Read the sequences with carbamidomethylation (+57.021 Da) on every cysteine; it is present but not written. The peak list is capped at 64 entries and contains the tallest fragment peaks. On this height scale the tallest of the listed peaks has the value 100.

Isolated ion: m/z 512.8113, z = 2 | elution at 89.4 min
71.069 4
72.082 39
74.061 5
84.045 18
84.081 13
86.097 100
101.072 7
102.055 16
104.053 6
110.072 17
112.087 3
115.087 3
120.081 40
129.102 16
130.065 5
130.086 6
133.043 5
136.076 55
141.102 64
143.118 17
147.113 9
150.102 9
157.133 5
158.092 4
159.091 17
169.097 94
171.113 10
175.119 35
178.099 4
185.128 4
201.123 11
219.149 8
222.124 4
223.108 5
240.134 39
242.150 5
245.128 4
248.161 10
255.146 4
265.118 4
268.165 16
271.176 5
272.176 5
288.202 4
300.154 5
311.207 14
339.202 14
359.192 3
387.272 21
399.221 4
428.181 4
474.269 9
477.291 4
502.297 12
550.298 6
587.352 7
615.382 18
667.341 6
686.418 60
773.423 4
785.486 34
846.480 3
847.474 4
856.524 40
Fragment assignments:
imm(V): 72.08
imm(L/I): 86.10
imm(R-NH3): 112.09
a2: 141.10
internal AV-CO: 143.12
internal AI-CO: 157.13
y1-NH3: 158.09
b2: 169.10
internal AV: 171.11
y1: 175.12
internal AI: 185.13
b3-H2O: 222.12
b3: 240.13
internal AVA: 242.15
internal PAV: 268.17
y2-NH3: 271.18
y2: 288.20
internal AID: 300.15
a4: 311.21
b4: 339.20
y3: 387.27
internal VAID: 399.22
y9^2: 477.29
y4: 502.30
y5: 615.38
y6: 686.42
y7: 785.49
y8: 856.52
Top hit: APAVAIDVLR
How sure: 0.99
Alternative assignments: none close
Mods: none; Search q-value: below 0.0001; Observed mass: 1023.608 Da

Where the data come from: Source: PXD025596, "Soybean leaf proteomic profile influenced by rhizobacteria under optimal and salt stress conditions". The sample was sourced from Glycine max. Recorded for this sample: material: leaf; setting: growth chamber, vermiculite; time: 28 days after planting. Proteins were subjected to digestion with trypsin. Which instrument? Q Exactive HF.